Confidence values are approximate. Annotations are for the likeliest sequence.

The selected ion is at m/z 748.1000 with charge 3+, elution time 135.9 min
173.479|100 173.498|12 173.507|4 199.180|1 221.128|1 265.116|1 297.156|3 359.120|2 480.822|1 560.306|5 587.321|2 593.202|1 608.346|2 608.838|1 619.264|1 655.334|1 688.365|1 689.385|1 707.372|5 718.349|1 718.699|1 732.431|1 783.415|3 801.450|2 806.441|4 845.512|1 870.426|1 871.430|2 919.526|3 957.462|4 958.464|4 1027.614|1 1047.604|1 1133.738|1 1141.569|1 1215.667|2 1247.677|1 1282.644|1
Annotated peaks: 707.372 is y6, 560.306 is y5, 806.441 is y7, 919.526 is y8, 608.346 is y11^2, 1215.667 is y11, 1027.614 is b9, 1047.604 is y9, 199.180 is a2
Ranking:
1. LLPNYLVTLPAQLVFPSTQK (90%)
Modifications: none
Chemical formula: C107H172N24O28
Calculated mass: 2241.2773 Da
Error: +0.4 ppm
Matched intensity: 14%
Protein match: Alpha-2-macroglobulin like 1 (A2ML1, A0A4X1TXL2)
Protein's organism: Sus scrofa
Precursor neutral mass: 2241.278 Da

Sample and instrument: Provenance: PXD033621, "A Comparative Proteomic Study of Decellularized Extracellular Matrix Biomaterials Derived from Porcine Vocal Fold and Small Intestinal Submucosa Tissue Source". This sample is of Sus scrofa origin. The study compares the proteomes of decellularized extracellular matrix (dECM) biomaterials from two porcine tissue sources. Native vocal fold tissue, vocal fold dECM, and a commercial small intestinal submucosa dECM were each analysed in six runs. Conditions of this sample: material: vocal fold; treatment: native (not decellularized). The digesting enzyme was trypsin. MS instrument: Orbitrap Fusion.